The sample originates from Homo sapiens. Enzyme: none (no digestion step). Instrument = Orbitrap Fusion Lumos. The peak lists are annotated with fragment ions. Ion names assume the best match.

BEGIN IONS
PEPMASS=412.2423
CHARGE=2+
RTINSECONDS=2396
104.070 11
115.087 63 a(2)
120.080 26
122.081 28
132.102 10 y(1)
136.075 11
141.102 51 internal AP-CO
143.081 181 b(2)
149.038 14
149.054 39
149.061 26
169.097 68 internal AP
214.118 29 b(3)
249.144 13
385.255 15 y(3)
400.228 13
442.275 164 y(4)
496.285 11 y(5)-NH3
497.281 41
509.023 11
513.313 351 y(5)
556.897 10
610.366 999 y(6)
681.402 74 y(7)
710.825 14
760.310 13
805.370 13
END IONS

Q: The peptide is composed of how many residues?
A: It has 9 residues.

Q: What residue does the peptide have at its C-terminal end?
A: L/I (leucine or isoleucine).

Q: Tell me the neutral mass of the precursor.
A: The value is 822.470 Da, the product of (m/z − 1.00728) and 2.

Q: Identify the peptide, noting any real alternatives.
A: AAAPAGPRL
Reliability: secure, 99%

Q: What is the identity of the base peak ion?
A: Peak at m/z 610.366, assigned y(6): the last 6 residues (PAGPRL), charge 1+.

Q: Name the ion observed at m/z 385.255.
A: At m/z 385.255 the ion is y(3), which denotes the last 3 residues (PRL), charge 1+.

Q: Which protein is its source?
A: Proline-rich transmembrane protein 3 (PRRT3, Q5FWE3), residues 494 to 502.

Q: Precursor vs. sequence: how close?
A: Using the theoretical m/z of 412.2429, one obtains an error of -1.4 ppm.